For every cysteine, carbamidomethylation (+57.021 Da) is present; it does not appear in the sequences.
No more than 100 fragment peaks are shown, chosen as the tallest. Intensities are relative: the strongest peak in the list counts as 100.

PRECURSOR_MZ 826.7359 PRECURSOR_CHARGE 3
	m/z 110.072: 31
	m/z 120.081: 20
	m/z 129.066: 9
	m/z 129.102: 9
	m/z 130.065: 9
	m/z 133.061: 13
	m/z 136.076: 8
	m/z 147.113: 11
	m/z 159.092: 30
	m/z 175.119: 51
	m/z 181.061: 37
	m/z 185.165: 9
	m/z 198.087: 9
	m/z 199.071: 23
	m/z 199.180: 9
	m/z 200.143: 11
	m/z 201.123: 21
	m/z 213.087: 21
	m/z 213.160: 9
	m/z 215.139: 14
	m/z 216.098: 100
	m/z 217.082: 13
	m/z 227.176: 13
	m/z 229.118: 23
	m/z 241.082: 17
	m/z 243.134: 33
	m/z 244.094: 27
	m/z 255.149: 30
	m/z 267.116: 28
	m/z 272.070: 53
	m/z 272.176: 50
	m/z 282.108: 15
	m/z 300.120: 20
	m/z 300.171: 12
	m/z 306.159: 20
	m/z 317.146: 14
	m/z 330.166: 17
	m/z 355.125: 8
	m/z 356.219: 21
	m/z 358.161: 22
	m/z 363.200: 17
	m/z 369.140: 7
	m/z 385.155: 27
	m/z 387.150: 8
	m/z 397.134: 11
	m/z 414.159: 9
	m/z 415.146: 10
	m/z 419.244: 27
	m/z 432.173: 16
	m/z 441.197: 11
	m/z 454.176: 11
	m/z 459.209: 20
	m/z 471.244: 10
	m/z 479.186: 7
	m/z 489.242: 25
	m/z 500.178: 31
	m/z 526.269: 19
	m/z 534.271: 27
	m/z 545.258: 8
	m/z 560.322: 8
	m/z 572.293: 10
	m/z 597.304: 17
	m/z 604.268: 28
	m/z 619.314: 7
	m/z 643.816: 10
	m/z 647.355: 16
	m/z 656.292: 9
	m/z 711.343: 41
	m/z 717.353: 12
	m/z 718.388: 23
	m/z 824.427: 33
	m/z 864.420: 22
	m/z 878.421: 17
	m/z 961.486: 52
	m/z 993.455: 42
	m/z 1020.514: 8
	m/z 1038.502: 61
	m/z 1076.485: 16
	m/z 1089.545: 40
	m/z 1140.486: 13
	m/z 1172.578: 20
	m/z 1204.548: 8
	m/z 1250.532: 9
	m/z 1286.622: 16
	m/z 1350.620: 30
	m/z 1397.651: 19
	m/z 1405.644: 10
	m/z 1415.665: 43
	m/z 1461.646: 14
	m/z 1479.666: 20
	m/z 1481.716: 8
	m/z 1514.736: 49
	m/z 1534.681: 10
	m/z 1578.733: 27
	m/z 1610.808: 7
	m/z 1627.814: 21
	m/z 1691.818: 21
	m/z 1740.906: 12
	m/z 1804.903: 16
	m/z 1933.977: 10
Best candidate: SQTDLELLVENM[Oxidation]GAHLNAYTSR (confidence 0.99)
Elemental formula: C104H168N30O38S
Precursor error: +0.1 ppm
Matched intensity: 43%
Bond coverage: 16 of 21
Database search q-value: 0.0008
Neutral mass: 2477.186 Da
Order not shown by the fragments: S1-Q2, N11-M12, G13-A14, A18-Y19, T20-S21
Peak labels: 110.072 imm H, 136.076 imm Y, 175.119 y1, 198.087 b2-H2O, 199.071 b2-NH3, 216.098 b2, 300.120 b3-NH3, 317.146 b3, 330.166 internal TDL, 356.219 internal LEL, 358.161 internal DLE, 363.200 y3, 414.159 b4-H2O, 415.146 b4-NH3, 432.173 b4, 459.209 internal TDLE, 471.244 internal DLEL, 545.258 b5, 597.304 y5, 656.292 b6-H2O, 711.343 y6, 824.427 y7, 961.486 y8, 1089.545 y10, 1172.578 y11-CH4SO, 1286.622 y12-CH4SO, 1350.620 y12, 1415.665 y13-CH4SO, 1461.646 y13-H2O, 1479.666 y13, 1514.736 y14-CH4SO, 1578.733 y14, 1627.814 y15-CH4SO, 1691.818 y15, 1740.906 y16-CH4SO, 1804.903 y16

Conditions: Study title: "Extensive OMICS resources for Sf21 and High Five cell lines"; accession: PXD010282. Organisms in this study: Spodoptera frugiperda and Trichoplusia ni. Sample details: strain: Sf21; material: cells; extract: tryptic peptides, high pH reversed-phase prefractionated; method: MaxQuant Andromeda peak list, HCD FTMS. The enzyme used for digestion was trypsin. The software merged each recognised isotope cluster into one peak at charge 1.